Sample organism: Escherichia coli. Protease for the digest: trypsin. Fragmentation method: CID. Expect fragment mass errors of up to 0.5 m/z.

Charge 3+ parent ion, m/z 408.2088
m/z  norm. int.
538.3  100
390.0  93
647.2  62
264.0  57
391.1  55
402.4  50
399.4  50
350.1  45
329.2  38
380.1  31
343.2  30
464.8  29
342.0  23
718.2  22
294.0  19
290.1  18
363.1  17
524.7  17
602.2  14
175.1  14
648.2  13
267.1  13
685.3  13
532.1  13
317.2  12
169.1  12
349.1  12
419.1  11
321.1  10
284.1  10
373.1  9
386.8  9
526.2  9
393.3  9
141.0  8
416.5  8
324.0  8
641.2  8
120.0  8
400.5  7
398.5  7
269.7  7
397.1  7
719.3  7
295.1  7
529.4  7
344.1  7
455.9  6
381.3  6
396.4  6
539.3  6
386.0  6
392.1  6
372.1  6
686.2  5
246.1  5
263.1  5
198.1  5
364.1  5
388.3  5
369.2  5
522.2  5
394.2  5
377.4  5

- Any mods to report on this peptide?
  None to report.

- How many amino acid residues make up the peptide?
  9 residues in total.

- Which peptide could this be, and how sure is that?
  FFRPHFTDR
Reliability: 0.99

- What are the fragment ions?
  175.1 → y1
290.1 → y2
269.7 → y4(2+)
386.8 → y6(2+)
464.8 → y7(2+)
685.3 → b5
343.2 → b5(2+)
416.5 → b6(2+)
524.7 → b8(2+)
350.1 → b8(3+)
373.1 → y3-H2O
267.1 → a2
538.3 → y8(2+) or y4
402.4 → prec-H2O(3+)
686.2 → b5 13C

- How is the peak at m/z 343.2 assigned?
  It is b5(2+) at m/z 343.2: the first 5 residues (FFRPH), charge 2+.

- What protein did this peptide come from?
  Quinone-dependent D-lactate dehydrogenase (dld, P06149), residues 356 to 364.

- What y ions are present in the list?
  y1, y2, y4, y6 and y7.

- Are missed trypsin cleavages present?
  None present.